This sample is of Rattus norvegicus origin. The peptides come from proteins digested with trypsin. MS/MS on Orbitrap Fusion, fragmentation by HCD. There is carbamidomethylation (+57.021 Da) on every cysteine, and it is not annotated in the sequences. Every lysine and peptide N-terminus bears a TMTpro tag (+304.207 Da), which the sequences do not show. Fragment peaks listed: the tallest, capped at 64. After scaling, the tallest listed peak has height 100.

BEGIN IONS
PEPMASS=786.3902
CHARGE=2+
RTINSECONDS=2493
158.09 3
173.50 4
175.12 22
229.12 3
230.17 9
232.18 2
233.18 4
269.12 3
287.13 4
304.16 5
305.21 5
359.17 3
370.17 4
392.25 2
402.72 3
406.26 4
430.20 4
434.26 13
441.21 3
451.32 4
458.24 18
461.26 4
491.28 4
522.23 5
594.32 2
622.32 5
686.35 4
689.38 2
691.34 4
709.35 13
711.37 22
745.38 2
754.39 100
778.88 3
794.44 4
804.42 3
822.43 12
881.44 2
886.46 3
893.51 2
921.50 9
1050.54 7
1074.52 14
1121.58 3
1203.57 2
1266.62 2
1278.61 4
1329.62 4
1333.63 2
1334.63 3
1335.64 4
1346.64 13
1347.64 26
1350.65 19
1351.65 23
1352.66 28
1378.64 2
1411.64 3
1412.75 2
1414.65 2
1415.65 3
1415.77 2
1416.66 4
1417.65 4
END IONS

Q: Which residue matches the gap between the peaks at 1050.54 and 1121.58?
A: The spacing comes out at 71.04. That corresponds to alanine (A), residue mass 71.04.

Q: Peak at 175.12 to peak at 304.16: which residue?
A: The match is glutamate (E): gap 129.04, residue mass 129.04.

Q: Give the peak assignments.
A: {"158.09": "y1-NH3", "175.12": "y1", "287.13": "y2-NH3", "304.16": "y2", "305.21": "cleaved tag", "406.26": "a1", "434.26": "b1", "458.24": "y4-CH4SO", "491.28": "b2", "522.23": "y4", "594.32": "a3", "622.32": "b3", "686.35": "y6-CH4SO", "691.34": "b4-H2O", "709.35": "b4", "754.39": "prec-CH4SO++", "794.44": "a5", "804.42": "b5-H2O", "822.43": "b5", "886.46": "y8-CH4SO", "893.51": "a6", "921.50": "b6", "1050.54": "b7", "1074.52": "y10-CH4SO", "1121.58": "b8"}

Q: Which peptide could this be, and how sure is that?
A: EGMSIVEAM[Oxidation]ER
Confidence in the match: 99%

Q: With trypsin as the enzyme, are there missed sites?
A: Missed sites: 0.

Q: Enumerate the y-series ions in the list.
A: y1, y2 and y4.